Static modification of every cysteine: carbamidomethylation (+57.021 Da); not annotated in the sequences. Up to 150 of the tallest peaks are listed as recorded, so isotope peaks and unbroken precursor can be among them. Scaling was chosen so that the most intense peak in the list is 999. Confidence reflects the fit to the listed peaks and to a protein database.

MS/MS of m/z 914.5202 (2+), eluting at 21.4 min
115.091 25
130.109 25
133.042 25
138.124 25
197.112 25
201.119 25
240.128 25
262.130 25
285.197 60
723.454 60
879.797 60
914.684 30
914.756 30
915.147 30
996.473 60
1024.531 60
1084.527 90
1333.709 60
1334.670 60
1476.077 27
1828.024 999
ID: KGVPIEVVPNSYAVVTR
ID confidence: 60%
Other candidates: something unlisted (prob. 40%)
What each peak is:
285.197 → b3
723.454 → b7
1333.709 → y12
1828.024 → parent

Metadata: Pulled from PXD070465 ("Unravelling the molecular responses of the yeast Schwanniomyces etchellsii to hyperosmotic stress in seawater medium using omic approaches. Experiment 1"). Experimental condition: organism: Schwanniomyces etchellsii; strain: CECT 11406; material: yeast cells. Protease for the digest: trypsin. Acquisition instrument: TripleTOF 6600+.